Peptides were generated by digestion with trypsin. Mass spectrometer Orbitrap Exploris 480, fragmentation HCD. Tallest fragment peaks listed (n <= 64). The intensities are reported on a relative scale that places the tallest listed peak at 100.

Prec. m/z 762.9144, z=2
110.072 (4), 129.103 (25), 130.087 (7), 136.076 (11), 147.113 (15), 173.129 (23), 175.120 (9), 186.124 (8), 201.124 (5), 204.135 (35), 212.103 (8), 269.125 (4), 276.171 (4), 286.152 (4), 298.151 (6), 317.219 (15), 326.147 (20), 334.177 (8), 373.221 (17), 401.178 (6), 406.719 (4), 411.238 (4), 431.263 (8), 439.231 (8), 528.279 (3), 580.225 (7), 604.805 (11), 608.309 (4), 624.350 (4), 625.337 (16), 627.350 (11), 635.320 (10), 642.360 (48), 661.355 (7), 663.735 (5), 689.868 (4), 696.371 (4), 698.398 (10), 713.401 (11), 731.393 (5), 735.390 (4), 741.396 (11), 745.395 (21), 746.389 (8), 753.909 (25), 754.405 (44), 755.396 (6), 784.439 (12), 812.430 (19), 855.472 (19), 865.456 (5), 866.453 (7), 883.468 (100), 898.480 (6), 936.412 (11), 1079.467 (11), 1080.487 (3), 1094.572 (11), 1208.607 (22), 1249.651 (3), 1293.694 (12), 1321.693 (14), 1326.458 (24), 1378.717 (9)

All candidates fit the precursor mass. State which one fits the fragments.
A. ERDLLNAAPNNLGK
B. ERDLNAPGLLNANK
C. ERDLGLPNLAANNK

The answer is A. Series b and y, matched ions: 23 for A, 6 for B and 6 for C.

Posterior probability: 99%
Annotated peaks:
| m/z | ion |
|---|---|
| 129.103 | y1-H2O |
| 130.087 | y1-NH3 |
| 147.113 | y1 |
| 186.124 | y2-H2O |
| 204.135 | y2 |
| 212.103 | PN internal |
| 269.125 | b2-NH3 |
| 286.152 | b2 |
| 317.219 | y3 |
| 326.147 | PNN internal |
| 401.178 | b3 |
| 406.719 | b7++ |
| 431.263 | y4 |
| 439.231 | PNNL internal |
| 528.279 | y5-NH3 |
| 604.805 | b11++ |
| 625.337 | y6-NH3 |
| 627.350 | b5 |
| 642.360 | y6 |
| 661.355 | b12++ |
| 689.868 | b13++ |
| 696.371 | y7-NH3 |
| 698.398 | y13++ |
| 713.401 | y7 |
| 741.396 | b6 |
| 753.909 | precursor-H2O++ |
| 754.405 | precursor-NH3++ |
| 784.439 | y8 |
| 812.430 | b7 |
| 855.472 | a8 |
| 865.456 | b8-H2O |
| 883.468 | b8 |
| 898.480 | y9 |
| 1094.572 | b10 |
| 1208.607 | b11 |
| 1293.694 | a12 |
| 1321.693 | b12 |
| 1378.717 | b13 |